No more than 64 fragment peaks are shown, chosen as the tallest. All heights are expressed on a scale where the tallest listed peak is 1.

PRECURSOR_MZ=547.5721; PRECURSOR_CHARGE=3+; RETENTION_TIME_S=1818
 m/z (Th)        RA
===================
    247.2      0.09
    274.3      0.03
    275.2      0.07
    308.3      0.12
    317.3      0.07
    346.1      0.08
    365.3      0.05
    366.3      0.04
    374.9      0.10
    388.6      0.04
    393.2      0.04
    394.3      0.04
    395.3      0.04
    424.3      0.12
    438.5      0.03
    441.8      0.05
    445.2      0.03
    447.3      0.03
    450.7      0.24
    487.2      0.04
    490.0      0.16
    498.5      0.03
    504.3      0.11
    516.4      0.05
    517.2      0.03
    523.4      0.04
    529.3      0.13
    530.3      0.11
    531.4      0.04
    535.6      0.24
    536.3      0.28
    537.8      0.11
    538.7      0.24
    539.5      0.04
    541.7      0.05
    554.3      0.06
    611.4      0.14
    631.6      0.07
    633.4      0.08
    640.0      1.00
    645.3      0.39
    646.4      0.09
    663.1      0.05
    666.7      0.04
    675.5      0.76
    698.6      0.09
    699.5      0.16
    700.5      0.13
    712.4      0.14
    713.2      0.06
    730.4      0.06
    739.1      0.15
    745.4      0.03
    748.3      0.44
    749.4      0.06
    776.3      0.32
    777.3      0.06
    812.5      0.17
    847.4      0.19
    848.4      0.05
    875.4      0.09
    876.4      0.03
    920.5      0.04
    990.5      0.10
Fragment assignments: 275.2: b2-NH3; 346.1: b3-NH3; 374.9: y6++; 424.3: y7++; 450.7: y12+++; 490.0: y8++; 504.3: y4; 554.3: y9++; 611.4: y10++; 633.4: y5; 640.0: y11++; 645.3: b6-H2O; 646.4: b6-H2O iso1; 675.5: y12++; 730.4: y6-H2O; 739.1: b13-H2O++; 748.3: y6; 749.4: y6 iso1; 776.3: b7-H2O; 777.3: b7-H2O iso1; 847.4: y7; 848.4: y7 iso1; 875.4: b8-H2O; 876.4: b8-H2O iso1; 990.5: b9-H2O
Proposed sequence: QYAGNEMVDEGYHK [confident]
Chemical formula: C70H101N19O25S
Theoretical neutral mass: 1639.6937 Da
Precursor error: +0.5 ppm
Cleavages seen: 9 of 13
Observed mass: 1639.694 Da
Order not shown by the fragments: Q1-Y2, G11-K14

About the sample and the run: Biological source: Magallana gigas. Recorded for this sample: material: gill mitochondria. The peptides come from proteins digested with trypsin. Fragmentation by CID. The fragment scans are low resolution (about ±0.5 m/z).